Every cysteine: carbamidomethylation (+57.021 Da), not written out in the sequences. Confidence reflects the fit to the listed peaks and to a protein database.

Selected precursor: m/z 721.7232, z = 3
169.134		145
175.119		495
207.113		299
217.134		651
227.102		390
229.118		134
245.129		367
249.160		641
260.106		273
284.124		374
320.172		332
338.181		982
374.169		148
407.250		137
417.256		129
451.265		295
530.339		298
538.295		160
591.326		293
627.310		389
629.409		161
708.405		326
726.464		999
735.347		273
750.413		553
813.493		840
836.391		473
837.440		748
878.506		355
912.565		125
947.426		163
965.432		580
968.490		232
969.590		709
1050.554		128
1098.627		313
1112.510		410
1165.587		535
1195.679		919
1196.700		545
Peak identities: none made
Assignment: no reliable match
Observed mass: 2162.148 Da

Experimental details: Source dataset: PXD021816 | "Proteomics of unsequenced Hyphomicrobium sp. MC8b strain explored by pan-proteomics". The origin of the sample is Hyphomicrobium sp. MC8b. Sample details: strain: MC8b; material: cells; medium: mineral minimal medium; time: exponential phase; genome: PRJEB40967. Protease: trypsin. The instrument was Q Exactive HF.